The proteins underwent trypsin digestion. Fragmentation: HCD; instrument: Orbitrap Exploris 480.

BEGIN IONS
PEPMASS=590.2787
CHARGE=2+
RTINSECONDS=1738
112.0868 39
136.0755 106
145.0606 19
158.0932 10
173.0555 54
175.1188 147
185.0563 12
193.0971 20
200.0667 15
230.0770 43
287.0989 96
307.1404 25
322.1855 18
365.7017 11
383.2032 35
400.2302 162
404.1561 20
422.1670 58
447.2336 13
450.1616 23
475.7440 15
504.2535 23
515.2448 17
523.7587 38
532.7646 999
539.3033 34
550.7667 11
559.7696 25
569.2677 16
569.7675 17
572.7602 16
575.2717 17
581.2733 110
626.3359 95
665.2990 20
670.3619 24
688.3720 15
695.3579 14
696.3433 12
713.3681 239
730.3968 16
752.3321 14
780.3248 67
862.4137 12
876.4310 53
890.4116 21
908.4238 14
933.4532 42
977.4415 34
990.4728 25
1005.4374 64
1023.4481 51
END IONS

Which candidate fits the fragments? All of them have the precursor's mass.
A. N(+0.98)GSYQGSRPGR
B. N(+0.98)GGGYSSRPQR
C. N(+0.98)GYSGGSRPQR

B, peptide N(+0.98)GGGYSSRPQR.

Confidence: high
Fragment matches: {"Imm-R-NH3": 112.09, "Imm-Y": 136.08, "a_2": 145.06, "y_1-NH3": 158.09, "b_2": 173.06, "y_1": 175.12, "b_3": 230.08, "b_4": 287.10, "y_5 2+": 322.19, "y_6 2+": 365.70, "y_3-NH3": 383.20, "y_3": 400.23, "a_5": 422.17, "y_7 2+": 447.23, "b_5": 450.16, "y_8 2+": 475.74, "y_9 2+": 504.25, "y_10-H2O 2+": 523.76, "y_10 2+": 532.76, "y_4-NH3": 539.30, "p-H2O 2+": 581.27, "y_5-NH3": 626.34, "y_6-NH3": 713.37, "y_6": 730.40, "a_8": 752.33, "b_8": 780.32, "y_7-NH3": 876.43, "y_8-NH3": 933.45, "a_10": 977.44, "y_9-NH3": 990.47, "b_10": 1005.44}